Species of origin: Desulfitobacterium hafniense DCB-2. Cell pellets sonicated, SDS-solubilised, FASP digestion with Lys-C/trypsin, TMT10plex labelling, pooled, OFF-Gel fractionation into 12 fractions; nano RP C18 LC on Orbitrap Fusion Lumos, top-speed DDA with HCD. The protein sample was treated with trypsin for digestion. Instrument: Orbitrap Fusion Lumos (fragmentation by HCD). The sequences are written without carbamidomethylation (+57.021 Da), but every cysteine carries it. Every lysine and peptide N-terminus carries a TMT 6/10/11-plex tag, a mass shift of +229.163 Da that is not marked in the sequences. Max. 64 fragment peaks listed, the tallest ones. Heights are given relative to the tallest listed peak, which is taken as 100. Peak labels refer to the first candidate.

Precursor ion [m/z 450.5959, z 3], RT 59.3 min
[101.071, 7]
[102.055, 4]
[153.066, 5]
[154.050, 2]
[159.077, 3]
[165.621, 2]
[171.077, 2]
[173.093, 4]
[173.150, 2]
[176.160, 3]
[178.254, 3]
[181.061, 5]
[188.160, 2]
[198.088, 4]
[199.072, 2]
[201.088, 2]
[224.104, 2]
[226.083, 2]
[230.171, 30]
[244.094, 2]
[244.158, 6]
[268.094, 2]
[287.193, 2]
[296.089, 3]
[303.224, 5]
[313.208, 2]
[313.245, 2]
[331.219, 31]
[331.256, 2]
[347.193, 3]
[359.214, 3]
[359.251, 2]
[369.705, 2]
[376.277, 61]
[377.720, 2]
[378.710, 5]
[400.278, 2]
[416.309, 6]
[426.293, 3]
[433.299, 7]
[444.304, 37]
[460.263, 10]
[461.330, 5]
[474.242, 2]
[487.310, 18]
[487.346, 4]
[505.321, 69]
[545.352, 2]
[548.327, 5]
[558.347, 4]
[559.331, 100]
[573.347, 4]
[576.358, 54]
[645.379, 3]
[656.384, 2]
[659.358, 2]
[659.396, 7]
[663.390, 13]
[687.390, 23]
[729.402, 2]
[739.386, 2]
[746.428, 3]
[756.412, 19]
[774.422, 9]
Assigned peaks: imm. Q (101.071); imm. E (102.055); int. SA (159.077); int. AE-CO (173.093); int. AE (201.088); cleaved tag (230.171); int. DQ (244.094); y2-H2O²⁺ (244.158); a1 (303.224); b1 (331.219); y1-NH3 (359.251); y1 (376.277); a2 (416.309); b2-H2O (426.293); b2 (444.304); y2-H2O (487.310); y2 (505.321); y3-H2O (558.347); b3 (559.331); y3 (576.358); y4-H2O (645.379); a4 (659.396); y4 (663.390); b4 (687.390); a5 (746.428); b5-H2O (756.412); b5 (774.422)
Matches:
  TLDQSAEK - 0.99
Mods: only the fixed ones
Molecular formula: C52[13C]8H102N12[15N]2O20
Theoretical neutral mass: 1348.7604 Da
Precursor mass error: +4.1 ppm
Intensity explained: 82%
Cleavages seen: 7 of 7
Organism: Desulfitobacterium hafniense
Neutral mass: 1348.766 Da
Residues whose order the peaks leave open: none